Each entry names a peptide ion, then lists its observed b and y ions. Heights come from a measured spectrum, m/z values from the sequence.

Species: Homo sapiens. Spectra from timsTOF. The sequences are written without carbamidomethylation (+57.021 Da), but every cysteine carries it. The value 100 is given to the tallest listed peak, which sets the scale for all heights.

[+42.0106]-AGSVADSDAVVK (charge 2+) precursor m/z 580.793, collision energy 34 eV
345.250/37 = y_3
357.177/58 = b_4
416.287/28 = y_4
531.314/17 = y_5
618.346/49 = y_6
733.373/100 = y_7
804.410/14 = y_8
816.337/22 = b_9
903.478/4 = y_9
1047.532/26 = y_11

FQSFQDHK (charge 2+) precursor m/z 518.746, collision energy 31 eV
276.134/33 = b_2
399.199/28 = y_3
510.235/23 = b_4
527.257/23 = y_4
638.293/12 = b_5
761.358/100 = y_6
889.416/17 = y_7
890.379/3 = b_7

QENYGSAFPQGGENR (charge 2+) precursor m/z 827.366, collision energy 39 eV
372.151/34 = b_3
475.226/45 = y_4
532.247/100 = y_5
535.215/60 = b_4
660.306/39 = y_6
757.359/36 = y_7
897.374/37 = b_8
904.427/16 = y_8
975.464/37 = y_9
1119.518/17 = y_11
1179.506/24 = b_11
1282.581/15 = y_12
1479.614/19 = b_14

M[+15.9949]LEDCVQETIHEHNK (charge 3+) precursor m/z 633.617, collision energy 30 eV
261.127/61 = b_2
398.215/72 = y_3
439.728/93 = y_7++
504.249/63 = y_8++
527.257/52 = y_4
568.278/84 = y_9++
617.812/98 = y_10++
664.316/45 = y_5
665.227/38 = b_5
755.341/45 = y_12++
819.848/51 = b_13++
819.862/61 = y_13++
876.404/100 = y_14++
878.448/34 = y_7
1135.549/38 = y_9

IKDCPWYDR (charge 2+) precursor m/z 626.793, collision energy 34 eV
242.186/49 = b_2
517.244/52 = b_4
614.297/45 = b_5
639.289/69 = y_4
736.341/100 = y_5
800.376/62 = b_6
896.372/72 = y_6
1011.399/99 = y_7
1139.494/54 = y_8

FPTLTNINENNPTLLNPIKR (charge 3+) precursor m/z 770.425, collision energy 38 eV
245.128/24 = b_2
257.179/29 = y_4++
346.176/47 = b_3
416.298/18 = y_3
427.285/64 = y_7++
459.260/20 = b_4
513.351/69 = y_4
526.335/100 = y_9++
560.308/31 = b_5
583.356/19 = y_10++
627.394/100 = y_5
674.351/6 = b_6
740.478/58 = y_6
787.435/35 = b_7
818.462/35 = y_14++
853.562/31 = y_7
875.484/48 = y_15++
901.478/25 = b_8
926.008/15 = y_16++
954.609/58 = y_8
982.550/30 = y_17++
1030.520/37 = b_9
1033.074/35 = y_18++
1051.662/34 = y_9
1144.563/5 = b_10
1258.606/25 = b_11